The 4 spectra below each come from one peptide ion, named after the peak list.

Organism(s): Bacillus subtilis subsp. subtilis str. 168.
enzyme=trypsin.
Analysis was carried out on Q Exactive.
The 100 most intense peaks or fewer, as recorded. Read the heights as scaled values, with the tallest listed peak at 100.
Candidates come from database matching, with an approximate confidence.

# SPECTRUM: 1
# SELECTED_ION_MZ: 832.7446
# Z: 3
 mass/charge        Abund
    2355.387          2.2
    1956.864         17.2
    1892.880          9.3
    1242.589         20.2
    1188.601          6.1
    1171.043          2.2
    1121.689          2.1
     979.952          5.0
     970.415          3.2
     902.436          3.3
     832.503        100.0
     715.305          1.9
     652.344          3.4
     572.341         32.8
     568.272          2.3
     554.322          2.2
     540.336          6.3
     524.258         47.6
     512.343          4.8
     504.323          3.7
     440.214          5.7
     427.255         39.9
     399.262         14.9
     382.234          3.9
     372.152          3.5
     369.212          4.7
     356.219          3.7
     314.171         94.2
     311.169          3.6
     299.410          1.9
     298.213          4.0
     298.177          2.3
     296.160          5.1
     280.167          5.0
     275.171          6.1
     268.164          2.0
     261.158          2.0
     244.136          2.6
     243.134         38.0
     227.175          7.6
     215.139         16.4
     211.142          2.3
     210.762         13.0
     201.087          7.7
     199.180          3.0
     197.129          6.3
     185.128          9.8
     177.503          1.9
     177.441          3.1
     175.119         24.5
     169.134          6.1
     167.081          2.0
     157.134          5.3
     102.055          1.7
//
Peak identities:
175.119,y1 +R
524.258,y4 +PHD
1242.589,y10
243.134,b2 +IE
314.171,b3 +A
427.255,b4 +L
540.336,b5 +L
1892.880,y16-CH4SO
296.160,b3-H2O
215.139,a2
399.262,a4
512.343,a5
157.134,int AL-CO
169.134,int PV-CO
185.128,int AL
197.129,int PV
199.180,int LL-CO
201.087,int EA
227.175,int LL
298.213,int ALL
311.169,int PVN
372.152,int NEQ
440.214,int PVNE
568.272,int PVNEQ
715.305,int PVNEQM[+15.9949]
102.055,Imm-E
244.136,b2 iso1
Ranked matches:
  IEALLPVNEQM[+15.9949]PNESYKPHDR [fairly high]
Mass error: +0.2 ppm
Bonds covered: 7 of 20
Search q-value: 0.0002
Order not fixed by the main ion series: I1-E2, P6-M11, P12-K17, P18-D20

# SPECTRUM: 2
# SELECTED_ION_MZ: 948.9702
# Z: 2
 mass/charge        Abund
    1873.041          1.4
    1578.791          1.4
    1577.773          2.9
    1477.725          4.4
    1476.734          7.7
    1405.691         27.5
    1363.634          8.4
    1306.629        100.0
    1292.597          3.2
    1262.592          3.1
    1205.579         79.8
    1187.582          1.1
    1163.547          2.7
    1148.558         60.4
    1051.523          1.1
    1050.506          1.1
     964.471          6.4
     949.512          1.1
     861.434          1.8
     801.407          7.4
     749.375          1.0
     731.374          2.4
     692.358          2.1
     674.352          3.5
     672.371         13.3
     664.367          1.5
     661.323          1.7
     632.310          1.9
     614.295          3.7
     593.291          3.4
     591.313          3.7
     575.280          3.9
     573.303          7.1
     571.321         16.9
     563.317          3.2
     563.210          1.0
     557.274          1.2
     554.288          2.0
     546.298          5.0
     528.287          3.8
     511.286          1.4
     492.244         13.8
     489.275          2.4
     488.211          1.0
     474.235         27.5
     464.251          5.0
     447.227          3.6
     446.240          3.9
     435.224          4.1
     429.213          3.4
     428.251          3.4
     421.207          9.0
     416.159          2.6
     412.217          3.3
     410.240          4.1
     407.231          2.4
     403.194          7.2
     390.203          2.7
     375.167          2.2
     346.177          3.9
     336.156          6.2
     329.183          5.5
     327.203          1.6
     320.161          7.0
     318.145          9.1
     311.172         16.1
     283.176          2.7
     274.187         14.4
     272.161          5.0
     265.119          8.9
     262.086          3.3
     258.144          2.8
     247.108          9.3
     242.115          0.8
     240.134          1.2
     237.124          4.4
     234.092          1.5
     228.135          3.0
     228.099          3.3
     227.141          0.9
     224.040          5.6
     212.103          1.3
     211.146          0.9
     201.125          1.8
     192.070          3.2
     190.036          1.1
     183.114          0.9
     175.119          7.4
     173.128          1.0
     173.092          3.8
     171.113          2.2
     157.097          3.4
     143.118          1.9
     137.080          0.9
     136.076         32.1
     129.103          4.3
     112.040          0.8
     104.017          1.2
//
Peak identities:
175.119,y1 +R
274.187,y2 +V
571.321,y5 +PAE
672.371,y6 +T
801.407,y7 +E
964.471,y8 +Y
1148.558,y10 +PS
1205.579,y11 +G
1306.629,y12 +T
1405.691,y13 +V
1476.734,y14 +A
1577.773,y15 +T
157.097,b2 +GV
320.161,b3 +Y
421.207,b4 +T
492.244,b5 +A
591.313,b6 +V
692.358,b7 +T
749.375,b8 +G
554.288,y5-NH3
1187.582,y11-H2O
403.194,b4-H2O
474.235,b5-H2O
573.303,b6-H2O
674.352,b7-H2O
731.374,b8-H2O
129.103,a2
464.251,a5
563.317,a6
664.367,a7
143.118,int AV-CO
171.113,int AV
173.092,int TA
173.128,int VT-CO
183.114,int VT-H2O
201.125,int VT
237.124,int YT-CO
240.134,int VTG-H2O
242.115,int GPS
247.108,int YT-H2O
258.144,int VTG
265.119,int YT
272.161,int TAV
318.145,int YTA-H2O
329.183,int AVTG
336.156,int YTA
435.224,int VYTA
136.076,Imm-Y
137.080,Imm-Y iso1
1477.725,y14 iso1
Ranked matches:
  GVYTAVTGPSYETPAEVR [high]
Mass error: -0.3 ppm
Bonds covered: 13 of 17
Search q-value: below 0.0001
Order not fixed by the main ion series: G1-V2, P9-S10, P14-E16

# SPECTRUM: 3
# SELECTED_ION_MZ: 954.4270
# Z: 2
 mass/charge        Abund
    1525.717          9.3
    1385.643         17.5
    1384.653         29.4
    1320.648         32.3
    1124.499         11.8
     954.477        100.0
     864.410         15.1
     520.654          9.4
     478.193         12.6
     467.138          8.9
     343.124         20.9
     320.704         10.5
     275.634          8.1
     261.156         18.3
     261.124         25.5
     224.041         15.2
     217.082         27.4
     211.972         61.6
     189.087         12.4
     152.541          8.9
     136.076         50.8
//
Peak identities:
261.156,y2 +NK
864.410,y7
1384.653,y11
217.082,b2 +SE
343.124,b4-H2O
189.087,a2
261.124,int YP
136.076,Imm-Y
Ranked matches:
  SESGYPYIM[+15.9949]FQDNVNK [fairly high]
Mass error: -0.7 ppm
Bonds covered: 4 of 15
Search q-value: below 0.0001
Order not fixed by the main ion series: S1-E2, S3-Y5, P6-M9, F10-V14, N15-K16

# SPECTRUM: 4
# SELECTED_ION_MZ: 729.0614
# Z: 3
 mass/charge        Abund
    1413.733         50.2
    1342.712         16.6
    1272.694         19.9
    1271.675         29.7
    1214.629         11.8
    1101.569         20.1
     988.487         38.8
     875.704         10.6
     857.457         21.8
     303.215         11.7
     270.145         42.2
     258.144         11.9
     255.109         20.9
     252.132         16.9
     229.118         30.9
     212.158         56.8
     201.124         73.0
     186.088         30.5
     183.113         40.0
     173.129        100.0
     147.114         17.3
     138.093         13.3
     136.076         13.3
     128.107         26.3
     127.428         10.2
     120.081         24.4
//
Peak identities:
147.114,y1 +K
303.215,y2 +R
857.457,y6
988.487,y7 +M
1101.569,y8 +L
1271.675,y10 +GL
1342.712,y11 +A
1413.733,y12 +A
201.124,b2 +VT
183.113,b2-H2O
270.145,b3-H2O
173.129,a2
186.088,int NA
229.118,int EV
258.144,int ASV
136.076,Imm-Y
Ranked matches:
  VTSLNASVAAGLLMYEVYRK [fairly high]
Mass error: +0.5 ppm
Bonds covered: 9 of 19
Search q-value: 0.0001
Order not fixed by the main ion series: V1-T2, S3-V8, G11-L12, Y15-Y18